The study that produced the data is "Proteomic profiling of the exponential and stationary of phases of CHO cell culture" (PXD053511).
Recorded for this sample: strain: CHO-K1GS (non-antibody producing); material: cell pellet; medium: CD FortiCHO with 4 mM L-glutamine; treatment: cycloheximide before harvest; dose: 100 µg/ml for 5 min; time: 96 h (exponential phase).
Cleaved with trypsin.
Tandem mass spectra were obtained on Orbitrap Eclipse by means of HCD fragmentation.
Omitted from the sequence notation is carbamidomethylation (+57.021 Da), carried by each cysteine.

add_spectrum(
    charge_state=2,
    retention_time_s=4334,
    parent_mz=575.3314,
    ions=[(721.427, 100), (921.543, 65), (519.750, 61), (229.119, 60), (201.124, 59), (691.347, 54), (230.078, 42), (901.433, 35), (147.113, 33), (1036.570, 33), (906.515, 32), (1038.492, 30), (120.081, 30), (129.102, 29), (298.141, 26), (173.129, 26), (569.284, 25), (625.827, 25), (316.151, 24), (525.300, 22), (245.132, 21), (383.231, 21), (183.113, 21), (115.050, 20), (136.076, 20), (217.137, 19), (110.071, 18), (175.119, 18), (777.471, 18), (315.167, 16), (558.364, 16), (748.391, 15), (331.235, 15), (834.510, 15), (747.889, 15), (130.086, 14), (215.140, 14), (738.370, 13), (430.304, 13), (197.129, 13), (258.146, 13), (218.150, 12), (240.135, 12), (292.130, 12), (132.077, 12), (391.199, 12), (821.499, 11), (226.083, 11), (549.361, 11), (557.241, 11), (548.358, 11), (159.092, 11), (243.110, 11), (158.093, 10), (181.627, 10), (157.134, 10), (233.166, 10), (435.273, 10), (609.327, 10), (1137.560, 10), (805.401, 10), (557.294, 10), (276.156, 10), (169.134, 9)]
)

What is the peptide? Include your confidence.
1. LDSIYQVLAK (prob. 99%)

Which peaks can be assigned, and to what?
147.113 y1 | 218.150 y2 | 331.235 y3 | 430.304 y4 | 558.364 y5 | 721.427 y6 | 834.510 y7 | 921.543 y8 | 1036.570 y9 | 229.119 b2 | 316.151 b3 | 129.102 y1-H2O | 130.086 y1-NH3 | 298.141 b3-H2O | 201.124 a2 | 391.199 YQV internal | 136.076 Y immonium
Probable second peptide in the scan: GGDLMLVHYEGYLEK, 3+, precursor 575.29. Ions: 115.050 b2 | 230.078 b3 | 276.156 y2 | 609.327 y5 | 738.370 y6 | 901.433 y7 | 1038.492 y8 | 1137.560 y9